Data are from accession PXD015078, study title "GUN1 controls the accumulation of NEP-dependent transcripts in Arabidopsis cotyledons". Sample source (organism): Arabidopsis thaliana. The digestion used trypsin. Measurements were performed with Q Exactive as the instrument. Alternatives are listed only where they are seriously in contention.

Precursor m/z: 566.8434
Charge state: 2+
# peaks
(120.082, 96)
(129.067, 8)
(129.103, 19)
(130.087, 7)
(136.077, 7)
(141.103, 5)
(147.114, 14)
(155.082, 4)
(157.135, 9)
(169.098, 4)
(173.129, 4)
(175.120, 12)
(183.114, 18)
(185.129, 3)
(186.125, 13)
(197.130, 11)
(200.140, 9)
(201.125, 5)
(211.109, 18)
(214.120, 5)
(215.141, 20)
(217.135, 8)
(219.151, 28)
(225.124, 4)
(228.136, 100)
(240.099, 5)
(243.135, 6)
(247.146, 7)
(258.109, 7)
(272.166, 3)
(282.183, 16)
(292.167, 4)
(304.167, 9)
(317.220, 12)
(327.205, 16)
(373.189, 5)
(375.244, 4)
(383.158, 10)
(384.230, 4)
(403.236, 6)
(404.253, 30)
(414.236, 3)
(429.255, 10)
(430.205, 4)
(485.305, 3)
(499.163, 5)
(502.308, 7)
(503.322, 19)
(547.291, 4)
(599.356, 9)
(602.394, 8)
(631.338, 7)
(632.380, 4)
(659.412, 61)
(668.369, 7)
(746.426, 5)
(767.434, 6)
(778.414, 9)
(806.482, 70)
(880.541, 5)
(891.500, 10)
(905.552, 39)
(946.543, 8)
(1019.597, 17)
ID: INVFGVVSGIK, secure
Mods: none
Monoisotopic mass: 1131.6652 Da
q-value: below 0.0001
Order not shown by the fragments: G9-I10
Fragment annotation: 147.114 is y1; 317.220 is y3; 404.253 is y4; 503.322 is y5; 602.394 is y6; 659.412 is y7; 806.482 is y8; 905.552 is y9; 1019.597 is y10; 228.136 is b2; 327.205 is b3; 129.103 is y1-H2O; 130.087 is y1-NH3; 211.109 is b2-NH3; 200.140 is a2; 186.125 is NV-CO internal; 214.120 is NV internal; 219.151 is VF-CO internal; 247.146 is VF internal; 304.167 is VFG internal; 403.236 is VFGV internal; 120.082 is imm. F